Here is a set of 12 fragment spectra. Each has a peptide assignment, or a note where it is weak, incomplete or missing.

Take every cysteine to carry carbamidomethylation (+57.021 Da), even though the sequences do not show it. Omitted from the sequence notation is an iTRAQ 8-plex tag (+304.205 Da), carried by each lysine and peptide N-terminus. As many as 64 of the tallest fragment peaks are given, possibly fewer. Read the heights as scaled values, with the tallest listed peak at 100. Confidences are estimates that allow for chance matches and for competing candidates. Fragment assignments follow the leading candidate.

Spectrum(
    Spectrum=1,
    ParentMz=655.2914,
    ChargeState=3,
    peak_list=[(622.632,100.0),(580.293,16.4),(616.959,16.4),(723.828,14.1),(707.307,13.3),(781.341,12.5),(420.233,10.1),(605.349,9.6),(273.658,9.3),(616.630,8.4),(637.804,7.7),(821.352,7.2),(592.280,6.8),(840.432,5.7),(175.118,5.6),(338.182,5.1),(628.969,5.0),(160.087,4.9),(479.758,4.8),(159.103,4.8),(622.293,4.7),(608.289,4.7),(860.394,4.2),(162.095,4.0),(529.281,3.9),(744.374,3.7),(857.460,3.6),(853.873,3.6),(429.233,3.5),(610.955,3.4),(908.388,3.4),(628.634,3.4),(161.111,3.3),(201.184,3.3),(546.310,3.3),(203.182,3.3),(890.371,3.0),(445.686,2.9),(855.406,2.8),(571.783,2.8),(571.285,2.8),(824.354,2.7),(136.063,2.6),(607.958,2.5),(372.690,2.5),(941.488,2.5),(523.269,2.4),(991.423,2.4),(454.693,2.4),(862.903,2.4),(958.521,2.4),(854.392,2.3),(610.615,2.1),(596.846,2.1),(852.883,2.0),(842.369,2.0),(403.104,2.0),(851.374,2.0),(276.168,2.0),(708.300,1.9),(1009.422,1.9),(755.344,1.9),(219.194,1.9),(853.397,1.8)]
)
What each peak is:
- 175.12: y(1) +R
- 276.17: y(2) +T
- 546.31: y(5) +GGR
- 273.66: y(5)^2+
- 338.18: y(6)^2+ +E
- 420.23: b(1) +D
- 592.28: b(3) +GD
- 707.31: b(4) +D
- 821.35: b(5) +N
- 908.39: b(6) +S
- 1009.42: b(7) +T
- 529.28: y(5)-NH3
- 744.37: y(7)-H3PO4
- 824.35: y(7)-H2O
- 372.69: y(7)-H3PO4^2+
- 857.46: y(8)-H3PO4
- 429.23: y(8)-H3PO4^2+
- 958.52: y(9)-H3PO4
- 479.76: y(9)-H3PO4^2+
- 523.27: y(10)-H3PO4^2+
- 580.29: y(11)-H3PO4^2+
- 637.80: y(12)-H3PO4^2+
- 723.83: y(14)-H3PO4^2+
- 890.37: b(6)-H2O
- 991.42: b(7)-H2O
- 622.63: precursor-H3PO4^3+
Putative peptide: DGDDNSTIS[Phospho]EGGRTR (prob. 0.99)

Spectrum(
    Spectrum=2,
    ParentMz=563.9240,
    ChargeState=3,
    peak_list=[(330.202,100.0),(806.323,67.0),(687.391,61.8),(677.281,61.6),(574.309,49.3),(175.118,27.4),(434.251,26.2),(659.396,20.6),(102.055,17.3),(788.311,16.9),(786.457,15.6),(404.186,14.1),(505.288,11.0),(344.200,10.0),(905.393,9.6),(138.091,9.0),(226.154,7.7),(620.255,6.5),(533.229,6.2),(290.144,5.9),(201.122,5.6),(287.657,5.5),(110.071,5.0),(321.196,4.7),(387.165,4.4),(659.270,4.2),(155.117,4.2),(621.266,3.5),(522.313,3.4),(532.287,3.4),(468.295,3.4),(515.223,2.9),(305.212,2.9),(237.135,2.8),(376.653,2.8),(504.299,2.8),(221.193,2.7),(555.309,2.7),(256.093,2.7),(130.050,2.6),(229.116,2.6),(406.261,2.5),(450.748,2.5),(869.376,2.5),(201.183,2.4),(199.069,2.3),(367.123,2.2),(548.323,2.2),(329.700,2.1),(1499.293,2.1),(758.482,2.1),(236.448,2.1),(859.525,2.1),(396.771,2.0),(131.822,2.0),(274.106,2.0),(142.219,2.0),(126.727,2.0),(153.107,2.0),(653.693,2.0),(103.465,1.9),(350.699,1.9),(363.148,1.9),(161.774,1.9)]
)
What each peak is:
- 175.12: y(1) +R
- 290.14: y(2) +D
- 404.19: y(3) +N
- 533.23: y(4) +E
- 620.26: y(5) +S
- 677.28: y(6) +G
- 806.32: y(7) +E
- 905.39: y(8) +V
- 434.25: b(1) +E
- 505.29: b(2) +A
- 515.22: y(4)-H2O
- 659.27: y(6)-H2O
- 788.31: y(7)-H2O
- 574.31: b(3)-H3PO4
- 687.39: b(4)-H3PO4
- 786.46: b(5)-H3PO4
- 406.26: a(1)
- 201.12: int. VE-CO
- 229.12: int. VE
- 102.06: Imm-E
- 305.21: cleaved tag
Putative peptide: EAS[Phospho]IVEGSENDR (prob. 0.99)

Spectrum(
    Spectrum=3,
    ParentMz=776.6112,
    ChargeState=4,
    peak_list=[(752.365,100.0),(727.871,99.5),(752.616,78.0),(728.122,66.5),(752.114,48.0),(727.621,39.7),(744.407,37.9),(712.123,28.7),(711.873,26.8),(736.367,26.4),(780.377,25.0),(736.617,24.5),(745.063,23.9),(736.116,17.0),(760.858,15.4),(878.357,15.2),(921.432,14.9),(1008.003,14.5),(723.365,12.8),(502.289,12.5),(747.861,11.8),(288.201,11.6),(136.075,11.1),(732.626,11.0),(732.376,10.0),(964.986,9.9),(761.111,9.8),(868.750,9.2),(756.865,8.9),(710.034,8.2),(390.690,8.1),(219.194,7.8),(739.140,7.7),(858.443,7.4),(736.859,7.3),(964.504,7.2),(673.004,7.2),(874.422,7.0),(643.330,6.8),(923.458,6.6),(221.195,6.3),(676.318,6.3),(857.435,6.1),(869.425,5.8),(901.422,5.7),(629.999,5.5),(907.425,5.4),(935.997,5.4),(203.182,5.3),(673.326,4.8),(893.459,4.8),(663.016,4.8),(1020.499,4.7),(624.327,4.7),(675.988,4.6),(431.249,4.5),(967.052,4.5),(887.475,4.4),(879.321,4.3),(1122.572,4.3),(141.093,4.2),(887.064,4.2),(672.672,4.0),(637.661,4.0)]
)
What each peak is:
- 288.20: y(2) +IR
- 921.43: y(7)
- 1020.50: y(8) +V
- 675.99: y(14)^3+
- 878.36: b(5)
- 857.44: y(7)-CH4SO
- 1008.00: y(15)-H3PO4^2+
- 431.25: b(2)-H3PO4
- 502.29: b(3)-H3PO4
- 780.38: b(5)-H3PO4
- 893.46: b(6)-H3PO4
- 907.43: b(11)-H2O^2+
- 752.11: precursor-H3PO4^4+
- 136.08: Imm-Y
- 676.32: y(14)^3+ 13C
- 752.37: precursor-H3PO4^4+ 13C
- 752.62: precursor-H3PO4^4+ 13C2
Putative peptide: GS[Phospho]AYDLSGPS[Phospho]KDHVDELM[Oxidation]EIR (prob. 0.70); alternatively GS[Phospho]AYDLS[Phospho]GPSKDHVDELM[Oxidation]EIR (prob. 0.30)
Positional isomers that this scan does not fully resolve.

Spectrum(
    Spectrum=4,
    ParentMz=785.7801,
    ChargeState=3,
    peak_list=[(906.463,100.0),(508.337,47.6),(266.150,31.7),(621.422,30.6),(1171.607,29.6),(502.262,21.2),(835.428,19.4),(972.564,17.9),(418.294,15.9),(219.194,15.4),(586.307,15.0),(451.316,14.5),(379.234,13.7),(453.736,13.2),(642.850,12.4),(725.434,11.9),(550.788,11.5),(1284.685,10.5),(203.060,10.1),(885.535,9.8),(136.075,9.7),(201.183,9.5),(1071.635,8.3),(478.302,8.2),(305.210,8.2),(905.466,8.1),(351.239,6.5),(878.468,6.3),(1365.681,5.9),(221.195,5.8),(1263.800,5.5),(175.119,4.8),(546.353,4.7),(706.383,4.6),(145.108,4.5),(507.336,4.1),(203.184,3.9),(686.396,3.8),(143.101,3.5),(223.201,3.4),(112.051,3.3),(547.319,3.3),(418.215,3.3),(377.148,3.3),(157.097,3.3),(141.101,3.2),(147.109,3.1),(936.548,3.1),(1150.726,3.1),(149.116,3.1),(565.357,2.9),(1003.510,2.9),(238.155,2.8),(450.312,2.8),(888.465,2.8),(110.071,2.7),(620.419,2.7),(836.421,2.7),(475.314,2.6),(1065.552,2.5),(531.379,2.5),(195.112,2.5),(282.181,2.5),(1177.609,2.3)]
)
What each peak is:
- 451.32: y(1) +K
- 508.34: y(2) +G
- 621.42: y(3) +L
- 885.54: y(5) +TY
- 972.56: y(6) +S
- 1071.64: y(7) +V
- 725.43: y(11)^2+
- 418.29: b(1) +L
- 475.31: b(2) +G
- 546.35: b(3) +A
- 706.38: b(4) +C
- 835.43: b(5) +E
- 906.46: b(6) +A
- 1003.51: b(7) +P
- 1171.61: b(9) +PA
- 1284.69: b(10) +I
- 888.47: b(6)-H2O
- 878.47: a(6)
- 195.11: int. PP
- 266.15: int. APP
- 282.18: int. PAI
- 379.23: int. PPAI
- 478.30: int. PPAIV
- 136.08: Imm-Y
- 305.21: cleaved tag
Putative peptide: LGACEAPPAIVSTYLGK (prob. 0.99)

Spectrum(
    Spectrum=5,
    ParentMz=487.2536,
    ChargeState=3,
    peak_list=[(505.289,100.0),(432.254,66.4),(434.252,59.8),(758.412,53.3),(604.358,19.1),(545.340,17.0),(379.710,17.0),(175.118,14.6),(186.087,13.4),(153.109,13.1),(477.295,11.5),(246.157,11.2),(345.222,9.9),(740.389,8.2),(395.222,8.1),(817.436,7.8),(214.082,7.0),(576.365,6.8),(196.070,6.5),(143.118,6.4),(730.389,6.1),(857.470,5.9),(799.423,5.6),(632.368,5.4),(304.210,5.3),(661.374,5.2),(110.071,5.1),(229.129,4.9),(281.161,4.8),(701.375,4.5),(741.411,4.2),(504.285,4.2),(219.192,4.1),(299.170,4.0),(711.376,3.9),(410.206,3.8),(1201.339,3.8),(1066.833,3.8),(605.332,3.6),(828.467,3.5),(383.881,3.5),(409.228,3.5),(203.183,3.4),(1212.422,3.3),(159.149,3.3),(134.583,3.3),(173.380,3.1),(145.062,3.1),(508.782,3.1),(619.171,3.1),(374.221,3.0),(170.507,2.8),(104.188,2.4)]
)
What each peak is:
- 175.12: y(1) +R
- 246.16: y(2) +A
- 345.22: y(3) +V
- 432.25: y(4) +S
- 545.34: y(5) +L
- 632.37: y(6) +S
- 434.25: b(1) +E
- 505.29: b(2) +A
- 604.36: b(3) +V
- 661.37: b(4) +G
- 229.13: y(2)-NH3
- 758.41: y(8)-H3PO4
- 379.71: y(8)-H3PO4^2+
- 817.44: b(6)-H3PO4
- 477.30: a(2)
- 576.37: a(3)
Putative peptide: EAVGS[Phospho]SLSVAR (prob. 0.98)

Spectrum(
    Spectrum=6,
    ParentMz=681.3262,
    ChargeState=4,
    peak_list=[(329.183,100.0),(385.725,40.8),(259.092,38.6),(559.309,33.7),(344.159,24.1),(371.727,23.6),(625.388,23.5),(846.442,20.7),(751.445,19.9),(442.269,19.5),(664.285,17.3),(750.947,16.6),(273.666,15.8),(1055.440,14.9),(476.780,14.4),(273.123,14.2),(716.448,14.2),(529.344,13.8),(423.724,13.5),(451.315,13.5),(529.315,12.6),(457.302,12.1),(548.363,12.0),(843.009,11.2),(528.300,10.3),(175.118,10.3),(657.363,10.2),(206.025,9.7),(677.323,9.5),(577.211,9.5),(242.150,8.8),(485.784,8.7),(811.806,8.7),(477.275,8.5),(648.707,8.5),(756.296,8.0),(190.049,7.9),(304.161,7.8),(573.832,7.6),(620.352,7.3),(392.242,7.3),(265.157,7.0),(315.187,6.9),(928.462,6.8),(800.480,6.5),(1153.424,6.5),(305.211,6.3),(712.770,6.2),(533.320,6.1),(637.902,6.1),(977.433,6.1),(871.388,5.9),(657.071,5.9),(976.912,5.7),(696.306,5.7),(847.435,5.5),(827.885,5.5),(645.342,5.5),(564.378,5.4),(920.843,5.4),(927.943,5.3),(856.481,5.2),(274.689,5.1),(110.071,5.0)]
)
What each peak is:
- 175.12: y(1) +R
- 304.16: y(2) +E
- 1153.42: y(9)
- 577.21: y(9)^2+
- 756.30: y(13)^2+
- 392.24: b(1) +S
- 265.16: b(2)^2+ +H
- 657.36: b(3) +Q
- 329.18: b(3)^2+
- 385.73: b(4)^2+ +I
- 442.27: b(5)^2+ +L
- 485.78: b(6)^2+ +S
- 696.31: y(6)-H3PO4
- 1055.44: y(9)-H3PO4
- 811.81: y(14)-NH3^2+
- 827.89: y(15)-H3PO4^2+
- 871.39: y(16)-H3PO4^2+
- 927.94: y(17)-H3PO4^2+
- 476.78: b(6)-H2O^2+
- 477.28: b(6)-NH3^2+
- 533.32: b(7)-H2O^2+
- 110.07: Imm-H
- 305.21: cleaved tag
Putative peptide: SHQILSLQSTGITEEHS[Phospho]GEER (prob. 0.95)

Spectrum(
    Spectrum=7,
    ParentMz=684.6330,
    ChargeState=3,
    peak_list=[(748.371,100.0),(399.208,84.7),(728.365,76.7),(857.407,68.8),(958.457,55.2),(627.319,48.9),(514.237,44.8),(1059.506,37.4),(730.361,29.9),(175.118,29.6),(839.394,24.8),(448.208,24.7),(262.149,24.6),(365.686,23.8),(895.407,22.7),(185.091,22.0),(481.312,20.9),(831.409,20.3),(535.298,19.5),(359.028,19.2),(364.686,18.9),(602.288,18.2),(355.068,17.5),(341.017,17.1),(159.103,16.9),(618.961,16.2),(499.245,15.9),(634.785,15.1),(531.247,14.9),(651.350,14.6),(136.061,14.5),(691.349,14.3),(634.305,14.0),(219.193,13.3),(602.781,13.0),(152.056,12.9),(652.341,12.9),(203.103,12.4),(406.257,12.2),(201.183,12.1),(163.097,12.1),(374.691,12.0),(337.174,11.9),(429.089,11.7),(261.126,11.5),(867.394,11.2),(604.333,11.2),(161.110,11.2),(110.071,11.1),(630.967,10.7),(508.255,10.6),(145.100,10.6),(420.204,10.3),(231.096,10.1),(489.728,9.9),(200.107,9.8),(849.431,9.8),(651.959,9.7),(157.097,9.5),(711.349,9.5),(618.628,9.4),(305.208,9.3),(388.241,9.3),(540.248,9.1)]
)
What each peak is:
- 175.12: y(1) +R
- 262.15: y(2) +S
- 399.21: y(3) +H
- 200.11: y(3)^2+
- 514.24: y(4) +D
- 627.32: y(5) +L
- 728.37: y(6) +T
- 364.69: y(6)^2+
- 857.41: y(7) +E
- 958.46: y(8) +T
- 1059.51: y(9) +T
- 406.26: b(1) +T
- 535.30: b(2) +E
- 711.35: y(6)-NH3
- 839.39: y(7)-H2O
- 420.20: y(7)-H2O^2+
- 691.35: b(4)-H3PO4
- 748.37: b(5)-H3PO4
- 895.41: b(6)-H3PO4
- 185.09: int. TT-H2O
- 203.10: int. TT
- 231.10: int. TE
- 110.07: Imm-H
Putative peptide: TESS[Phospho]GM[Oxidation]TTETLDHSR (prob. 0.55); alternatively TES[Phospho]SGM[Oxidation]TTETLDHSR (prob. 0.45)
Positional isomers that this scan does not fully resolve.

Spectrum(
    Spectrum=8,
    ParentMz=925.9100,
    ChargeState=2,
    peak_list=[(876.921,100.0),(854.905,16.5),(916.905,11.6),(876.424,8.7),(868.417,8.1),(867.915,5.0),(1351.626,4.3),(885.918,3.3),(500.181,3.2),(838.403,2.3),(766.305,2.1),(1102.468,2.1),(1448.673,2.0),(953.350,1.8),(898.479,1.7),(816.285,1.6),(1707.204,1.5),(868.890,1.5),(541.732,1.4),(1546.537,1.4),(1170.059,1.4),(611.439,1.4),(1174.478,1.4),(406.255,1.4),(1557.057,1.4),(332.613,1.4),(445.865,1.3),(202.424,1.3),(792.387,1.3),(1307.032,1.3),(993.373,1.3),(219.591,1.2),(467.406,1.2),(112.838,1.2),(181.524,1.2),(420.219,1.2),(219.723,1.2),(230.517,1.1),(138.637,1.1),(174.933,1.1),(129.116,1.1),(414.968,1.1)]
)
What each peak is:
- 500.18: y(4)
- 816.29: y(7) +SND
- 953.35: y(8) +H
- 406.26: b(1) +T
- 898.48: b(5)
- 1351.63: b(9)
- 876.92: precursor-H3PO4^2+
- 916.91: precursor-H2O^2+
Putative peptide: TTEYVHSNDGTS[Phospho]R (prob. 0.55); alternatively TTEYVHSNDGT[Phospho]SR (prob. 0.30)
Positional isomers that this scan does not fully resolve.

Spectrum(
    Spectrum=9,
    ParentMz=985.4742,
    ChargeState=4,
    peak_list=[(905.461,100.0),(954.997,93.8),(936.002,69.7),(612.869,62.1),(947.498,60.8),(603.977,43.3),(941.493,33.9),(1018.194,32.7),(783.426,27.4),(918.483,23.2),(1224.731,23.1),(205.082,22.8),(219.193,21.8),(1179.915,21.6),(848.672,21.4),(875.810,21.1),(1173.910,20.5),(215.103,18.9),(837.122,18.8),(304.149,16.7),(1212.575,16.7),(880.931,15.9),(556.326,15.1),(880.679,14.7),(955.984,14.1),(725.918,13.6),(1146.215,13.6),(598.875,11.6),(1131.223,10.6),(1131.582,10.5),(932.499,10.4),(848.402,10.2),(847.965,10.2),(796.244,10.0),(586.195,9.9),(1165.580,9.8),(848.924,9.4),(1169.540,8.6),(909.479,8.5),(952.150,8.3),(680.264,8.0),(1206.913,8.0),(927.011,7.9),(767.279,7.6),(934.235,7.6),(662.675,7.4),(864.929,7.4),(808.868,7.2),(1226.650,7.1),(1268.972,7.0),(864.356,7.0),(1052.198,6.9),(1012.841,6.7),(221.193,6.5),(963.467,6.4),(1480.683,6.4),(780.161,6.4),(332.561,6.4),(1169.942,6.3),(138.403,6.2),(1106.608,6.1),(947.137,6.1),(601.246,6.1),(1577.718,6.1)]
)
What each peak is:
- 205.08: y(2) +DA
- 304.15: y(3) +V
- 556.33: b(7)^2+
- 1224.73: b(8) +L
- 612.87: b(8)^2+
- 725.92: b(10)^2+ +PE
- 783.43: b(11)^2+ +D
- 905.46: b(13)^2+ +ED
- 603.98: b(13)^3+
- 955.00: b(14)^2+ +V
- 837.12: b(17)^3+ +PAK
- 918.48: b(19)^3+ +DE
- 1212.58: b(27)^3+
- 601.25: y(6)-H2O
- 1577.72: y(27)-H3PO4^2+
- 215.10: int. DV
- 586.20: int. PEDED
Putative peptide: RLIEHTGLPEDEDVPAKDES[Phospho]PDTSDAEVDA (prob. 0.70); alternatively RLIEHTGLPEDEDVPAKDESPDTS[Phospho]DAEVDA (prob. 0.10); alternatively RLIEHTGLPEDEDVPAKDESPDT[Phospho]SDAEVDA (prob. 0.05)
Positional isomers that this scan does not fully resolve.

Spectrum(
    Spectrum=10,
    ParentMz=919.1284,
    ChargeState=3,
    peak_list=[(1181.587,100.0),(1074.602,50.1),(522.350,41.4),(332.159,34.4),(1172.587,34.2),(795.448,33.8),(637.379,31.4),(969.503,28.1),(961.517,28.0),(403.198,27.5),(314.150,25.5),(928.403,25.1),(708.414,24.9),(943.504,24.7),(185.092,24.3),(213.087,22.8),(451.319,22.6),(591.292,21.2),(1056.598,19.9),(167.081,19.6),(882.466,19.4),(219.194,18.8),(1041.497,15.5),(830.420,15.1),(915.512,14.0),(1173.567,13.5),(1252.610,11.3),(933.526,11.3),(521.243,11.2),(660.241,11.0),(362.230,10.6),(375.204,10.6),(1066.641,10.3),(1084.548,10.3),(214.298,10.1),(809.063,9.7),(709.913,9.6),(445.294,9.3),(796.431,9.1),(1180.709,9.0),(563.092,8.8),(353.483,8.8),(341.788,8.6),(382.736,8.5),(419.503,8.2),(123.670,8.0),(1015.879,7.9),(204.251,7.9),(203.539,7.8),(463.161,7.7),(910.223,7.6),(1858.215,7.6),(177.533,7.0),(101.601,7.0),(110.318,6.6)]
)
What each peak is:
- 451.32: y(1) +K
- 522.35: y(2) +A
- 637.38: y(3) +D
- 708.41: y(4) +A
- 795.45: y(5) +S
- 882.47: y(6) +S
- 969.50: y(7) +S
- 1084.55: y(8) +D
- 1181.59: y(9) +P
- 591.29: y(9)^2+
- 1252.61: y(10) +A
- 362.23: b(1) +G
- 1172.59: b(9)
- 928.40: b(7)-H2O
- 961.52: b(8)-H3PO4
- 1041.50: b(8)-H2O
- 1074.60: b(9)-H3PO4
- 167.08: int. PS-H2O
- 185.09: int. PS
- 213.09: int. PD
- 314.15: int. PSF-H2O
- 332.16: int. PSF
Putative peptide: GAGTS[Phospho]TSILPSFAPDSSSADAK (prob. 0.55); alternatively GAGT[Phospho]STSILPSFAPDSSSADAK (prob. 0.20); alternatively GAGTST[Phospho]SILPSFAPDSSSADAK (prob. 0.10); alternatively GAGTSTS[Phospho]ILPSFAPDSSSADAK (prob. 0.05)
Positional isomers that this scan does not fully resolve.

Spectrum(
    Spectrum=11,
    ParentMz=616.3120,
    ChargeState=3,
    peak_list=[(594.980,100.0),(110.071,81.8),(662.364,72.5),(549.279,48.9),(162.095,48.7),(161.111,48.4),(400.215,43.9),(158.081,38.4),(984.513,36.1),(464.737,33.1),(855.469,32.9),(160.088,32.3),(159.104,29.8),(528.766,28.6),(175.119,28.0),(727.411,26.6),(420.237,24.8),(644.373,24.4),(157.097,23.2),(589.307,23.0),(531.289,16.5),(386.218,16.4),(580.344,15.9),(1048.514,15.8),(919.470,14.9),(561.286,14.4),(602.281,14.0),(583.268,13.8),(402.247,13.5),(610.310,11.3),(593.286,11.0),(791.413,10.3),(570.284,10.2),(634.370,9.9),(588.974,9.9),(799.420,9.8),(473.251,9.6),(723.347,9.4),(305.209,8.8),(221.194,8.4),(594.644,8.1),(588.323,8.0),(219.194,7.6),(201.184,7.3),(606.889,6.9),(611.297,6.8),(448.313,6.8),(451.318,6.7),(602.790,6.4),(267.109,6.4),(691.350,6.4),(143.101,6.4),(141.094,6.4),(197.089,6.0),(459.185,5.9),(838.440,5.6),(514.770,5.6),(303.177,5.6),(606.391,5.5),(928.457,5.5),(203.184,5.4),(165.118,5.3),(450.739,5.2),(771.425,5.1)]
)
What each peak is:
- 175.12: y(1) +R
- 303.18: y(2) +Q
- 402.25: y(3) +V
- 531.29: y(4) +E
- 644.37: y(5) +L
- 791.41: y(6) +M[Oxidation]
- 919.47: y(7) +Q
- 1048.51: y(8) +E
- 593.29: y(9)^2+ +H
- 420.24: b(1) +D
- 549.28: b(2) +E
- 662.36: b(3) +L
- 799.42: b(4) +H
- 400.22: b(4)^2+
- 928.46: b(5) +E
- 464.74: b(5)^2+
- 528.77: b(6)^2+ +Q
- 602.28: b(7)^2+ +M[Oxidation]
- 723.35: b(9)^2+ +LE
- 727.41: y(6)-CH4SO
- 855.47: y(7)-CH4SO
- 984.51: y(8)-CH4SO
- 561.29: y(9)-CH4SO^2+
- 634.37: a(3)
- 771.43: a(4)
- 594.98: precursor-CH4SO^3+
- 610.31: precursor-H2O^3+
- 267.11: int. HE
- 110.07: Imm-H
Putative peptide: DELHEQM[Oxidation]LEVQR (prob. 0.99)

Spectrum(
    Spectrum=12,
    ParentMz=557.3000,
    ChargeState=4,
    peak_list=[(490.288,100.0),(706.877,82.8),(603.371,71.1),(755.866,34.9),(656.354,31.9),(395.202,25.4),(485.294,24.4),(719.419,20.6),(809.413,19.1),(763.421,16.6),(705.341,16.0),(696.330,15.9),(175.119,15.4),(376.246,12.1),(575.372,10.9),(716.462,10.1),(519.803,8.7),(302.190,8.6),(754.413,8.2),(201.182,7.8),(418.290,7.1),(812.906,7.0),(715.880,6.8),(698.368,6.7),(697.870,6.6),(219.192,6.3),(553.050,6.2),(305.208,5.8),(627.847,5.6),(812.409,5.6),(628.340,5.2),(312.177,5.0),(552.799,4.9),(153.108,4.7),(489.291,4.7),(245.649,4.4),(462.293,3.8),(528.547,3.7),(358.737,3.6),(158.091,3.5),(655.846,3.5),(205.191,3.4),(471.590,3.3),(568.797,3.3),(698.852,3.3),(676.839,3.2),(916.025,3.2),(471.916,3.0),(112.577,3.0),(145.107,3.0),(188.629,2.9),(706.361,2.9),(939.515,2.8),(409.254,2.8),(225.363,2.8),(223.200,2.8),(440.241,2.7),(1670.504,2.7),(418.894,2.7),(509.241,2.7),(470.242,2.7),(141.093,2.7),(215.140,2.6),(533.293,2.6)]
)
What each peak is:
- 175.12: y(1) +R
- 312.18: y(2) +H
- 440.24: y(3) +Q
- 485.29: y(5)^2+ +PK
- 568.80: y(6)^2+ +S[Phospho]
- 676.84: y(8)^2+ +SE
- 705.34: y(9)^2+ +G
- 755.87: y(10)^2+ +T
- 812.41: y(11)^2+ +L
- 376.25: b(1) +A
- 490.29: b(2) +N
- 603.37: b(3) +I
- 716.46: b(4) +L
- 158.09: y(1)-NH3
- 519.80: y(6)-H3PO4^2+
- 627.85: y(8)-H3PO4^2+
- 656.35: y(9)-H3PO4^2+
- 696.33: y(9)-H2O^2+
- 706.88: y(10)-H3PO4^2+
- 763.42: y(11)-H3PO4^2+
- 462.29: a(2)
- 575.37: a(3)
- 552.80: precursor-H2O^4+
- 553.05: precursor-NH3^4+
- 215.14: int. LT
- 812.91: y(11)^2+ 13C
Putative peptide: ANILTGSES[Phospho]PKQHR (prob. 0.99)

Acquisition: Organism: Phaeodactylum tricornutum. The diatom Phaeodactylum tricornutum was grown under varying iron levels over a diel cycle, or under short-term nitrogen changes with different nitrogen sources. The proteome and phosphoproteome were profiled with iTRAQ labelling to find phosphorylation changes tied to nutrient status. Trypsin digestion, iTRAQ 8-plex labelling, fractionation, IMAC phosphopeptide enrichment for phospho runs, LC-MS/MS on LTQ Orbitrap Velos or Velos Pro. For digestion, trypsin was used. The mass spectrometer used for acquisition was LTQ Orbitrap Velos.